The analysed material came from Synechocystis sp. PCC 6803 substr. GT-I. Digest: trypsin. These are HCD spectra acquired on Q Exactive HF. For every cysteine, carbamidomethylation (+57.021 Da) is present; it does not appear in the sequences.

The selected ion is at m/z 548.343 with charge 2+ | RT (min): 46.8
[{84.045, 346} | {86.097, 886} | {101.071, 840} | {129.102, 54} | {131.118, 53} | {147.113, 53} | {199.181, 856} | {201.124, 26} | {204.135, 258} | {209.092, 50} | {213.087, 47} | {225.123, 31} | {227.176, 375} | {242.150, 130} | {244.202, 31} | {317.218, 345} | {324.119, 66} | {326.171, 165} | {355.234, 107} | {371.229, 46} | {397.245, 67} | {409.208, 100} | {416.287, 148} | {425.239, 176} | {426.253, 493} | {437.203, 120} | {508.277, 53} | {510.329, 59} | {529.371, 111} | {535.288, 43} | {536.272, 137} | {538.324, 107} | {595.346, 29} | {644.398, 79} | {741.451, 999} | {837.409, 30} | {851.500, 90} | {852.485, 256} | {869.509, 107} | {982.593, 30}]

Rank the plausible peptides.
LLQPDLVLGK
Confidence in the match: confident

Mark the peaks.
84.05 -> immonium Q-17 | 86.10 -> immonium L/I | 101.07 -> immonium Q | 129.10 -> y1-18 | 147.11 -> y1 | 199.18 -> a2 | 204.14 -> y2 | 213.09 -> int PD | 227.18 -> b2 | 242.15 -> int LQ | 317.22 -> y3 | 326.17 -> int PDL | 355.23 -> b3 | 371.23 -> y7^2+ | 416.29 -> y4 | 425.24 -> int PDLV | 426.25 -> y8-18^2+ | 529.37 -> y5 | 538.32 -> int PDLVL | 595.35 -> int PDLVLG | 644.40 -> y6 | 741.45 -> y7 | 851.50 -> y8-18 | 852.49 -> y8-17 | 869.51 -> y8 | 982.59 -> y9

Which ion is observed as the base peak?
The identity of the m/z 741.451 peak is y7: the last 7 residues (PDLVLGK), charge 1+.

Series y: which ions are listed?
y1, y2, y3, y4, y5, y6, y7, y8 and y9.

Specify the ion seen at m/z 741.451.
m/z 741.451 is identified as y7, representing the last 7 residues (PDLVLGK), charge 1+.